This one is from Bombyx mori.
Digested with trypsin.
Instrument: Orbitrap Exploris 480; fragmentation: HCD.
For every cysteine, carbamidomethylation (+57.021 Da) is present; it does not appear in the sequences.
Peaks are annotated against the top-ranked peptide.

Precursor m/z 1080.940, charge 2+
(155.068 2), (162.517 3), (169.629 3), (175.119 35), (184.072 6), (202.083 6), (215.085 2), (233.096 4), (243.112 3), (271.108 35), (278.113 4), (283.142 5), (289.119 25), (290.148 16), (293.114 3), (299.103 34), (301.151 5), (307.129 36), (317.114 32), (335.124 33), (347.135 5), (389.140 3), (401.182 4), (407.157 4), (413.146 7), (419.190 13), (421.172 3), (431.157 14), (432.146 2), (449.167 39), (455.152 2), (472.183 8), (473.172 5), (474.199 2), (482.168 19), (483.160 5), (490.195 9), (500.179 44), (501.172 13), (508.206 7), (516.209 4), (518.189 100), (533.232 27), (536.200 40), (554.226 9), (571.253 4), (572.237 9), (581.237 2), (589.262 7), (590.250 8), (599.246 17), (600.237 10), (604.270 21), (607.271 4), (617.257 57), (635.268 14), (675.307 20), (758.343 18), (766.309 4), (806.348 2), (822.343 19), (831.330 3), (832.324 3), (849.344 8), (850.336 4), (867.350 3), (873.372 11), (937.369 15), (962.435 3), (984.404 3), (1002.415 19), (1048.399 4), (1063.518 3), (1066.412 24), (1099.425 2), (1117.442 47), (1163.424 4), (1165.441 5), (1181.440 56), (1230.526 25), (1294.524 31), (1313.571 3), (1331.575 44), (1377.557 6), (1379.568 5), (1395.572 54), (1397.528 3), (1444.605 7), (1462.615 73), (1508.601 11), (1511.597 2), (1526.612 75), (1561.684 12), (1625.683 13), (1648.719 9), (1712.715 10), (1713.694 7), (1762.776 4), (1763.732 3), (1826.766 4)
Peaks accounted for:
175.12  y1
184.07  NS-H2O internal
202.08  NS internal
215.09  MT-H2O internal
233.10  MT internal
278.11  YN internal
283.14  NSV-H2O internal
290.15  y2
301.15  NSV internal
307.13  a2
317.11  b2-H2O
335.12  b2
401.18  y3-H2O
419.19  y3
421.17  a3
431.16  b3-H2O
449.17  b3
508.21  a4
516.21  y4-NH3
518.19  b4-H2O
533.23  y4
536.20  b4
604.27  y5
607.27  a5
617.26  b5-H2O
635.27  b5
675.31  y6
758.34  y7-CH4SO
766.31  b6
822.34  y7
849.34  b7-H2O
850.34  b7-NH3
867.35  b7
873.37  y8-CH4SO
937.37  y8
962.44  b8-H2O
1002.42  y9-CH4SO
1048.40  y9-H2O
1066.41  y9
1117.44  y10-CH4SO
1163.42  y10-H2O
1181.44  y10
1230.53  y11-CH4SO
1294.52  y11
1331.58  y12-CH4SO
1377.56  y12-H2O
1395.57  y12
1462.62  y13-CH4SO
1508.60  y13-H2O
1526.61  y13
1561.68  y14-CH4SO
1625.68  y14
1648.72  y15-CH4SO
1712.72  y15
1826.77  y16
Match: [+42.0106]-EYNSVMTLDEDM[+15.9949]AANEDR
Match confidence: fairly high, 85%
Modifications: acetylation on the N-terminus and oxidation on M12
Calculated monoisotopic mass: 2159.8623 Da
Intensity explained: 76%